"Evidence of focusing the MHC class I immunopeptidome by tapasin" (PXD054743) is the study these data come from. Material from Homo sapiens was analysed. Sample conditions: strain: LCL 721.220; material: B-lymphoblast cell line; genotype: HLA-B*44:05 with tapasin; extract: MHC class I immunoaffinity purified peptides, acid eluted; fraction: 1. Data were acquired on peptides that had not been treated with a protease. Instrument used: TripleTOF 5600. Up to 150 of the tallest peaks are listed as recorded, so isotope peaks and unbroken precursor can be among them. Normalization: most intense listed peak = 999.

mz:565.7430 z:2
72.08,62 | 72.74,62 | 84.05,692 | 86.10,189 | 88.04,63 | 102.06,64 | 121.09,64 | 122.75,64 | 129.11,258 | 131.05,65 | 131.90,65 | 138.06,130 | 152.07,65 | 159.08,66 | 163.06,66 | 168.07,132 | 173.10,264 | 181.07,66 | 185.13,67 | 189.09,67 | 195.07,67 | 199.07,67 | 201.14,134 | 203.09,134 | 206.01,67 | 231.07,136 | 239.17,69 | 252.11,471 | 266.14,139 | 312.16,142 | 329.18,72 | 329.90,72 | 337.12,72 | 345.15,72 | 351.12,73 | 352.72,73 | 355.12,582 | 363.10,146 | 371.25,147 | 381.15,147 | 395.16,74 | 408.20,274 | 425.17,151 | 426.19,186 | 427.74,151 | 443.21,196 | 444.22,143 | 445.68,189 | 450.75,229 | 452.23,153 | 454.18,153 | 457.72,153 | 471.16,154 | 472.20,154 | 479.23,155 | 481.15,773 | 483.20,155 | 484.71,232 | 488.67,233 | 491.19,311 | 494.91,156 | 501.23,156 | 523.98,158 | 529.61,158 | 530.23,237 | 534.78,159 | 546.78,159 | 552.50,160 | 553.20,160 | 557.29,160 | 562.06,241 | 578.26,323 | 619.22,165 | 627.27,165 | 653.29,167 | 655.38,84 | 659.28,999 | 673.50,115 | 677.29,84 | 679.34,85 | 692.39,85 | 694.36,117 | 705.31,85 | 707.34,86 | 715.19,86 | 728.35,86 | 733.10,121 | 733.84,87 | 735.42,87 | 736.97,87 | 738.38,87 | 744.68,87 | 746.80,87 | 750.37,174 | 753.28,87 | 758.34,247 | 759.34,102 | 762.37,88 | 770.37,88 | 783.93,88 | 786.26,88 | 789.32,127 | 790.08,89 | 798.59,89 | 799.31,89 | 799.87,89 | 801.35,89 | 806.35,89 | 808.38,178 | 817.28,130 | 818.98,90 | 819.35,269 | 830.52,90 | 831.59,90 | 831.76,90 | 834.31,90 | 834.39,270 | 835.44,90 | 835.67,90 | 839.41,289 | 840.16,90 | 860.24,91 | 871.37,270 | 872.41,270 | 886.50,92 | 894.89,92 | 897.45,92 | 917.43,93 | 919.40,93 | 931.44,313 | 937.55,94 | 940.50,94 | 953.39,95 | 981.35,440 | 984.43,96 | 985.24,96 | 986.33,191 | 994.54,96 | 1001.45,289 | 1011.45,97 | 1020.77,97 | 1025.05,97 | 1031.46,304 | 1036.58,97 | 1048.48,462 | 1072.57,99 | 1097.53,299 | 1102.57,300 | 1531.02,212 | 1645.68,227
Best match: EENVEHNM[Oxidation]I
Reliability: fairly confident
Modified residues: oxidation on M8
Formula: C45H71N13O19S
Matched intensity: 17%
Bonds covered: 5 of 8
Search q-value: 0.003
Neutral mass: 1129.471 Da
Fragment ions:
mz,ion
355.12,b3-H2O
454.18,b4-H2O
472.20,b4
491.19,b8-H2O 2+
501.23,y8 2+
530.23,y4
659.28,y5
758.34,y6
759.34,y6 isotope
872.41,y7
981.35,b8-H2O
1001.45,y8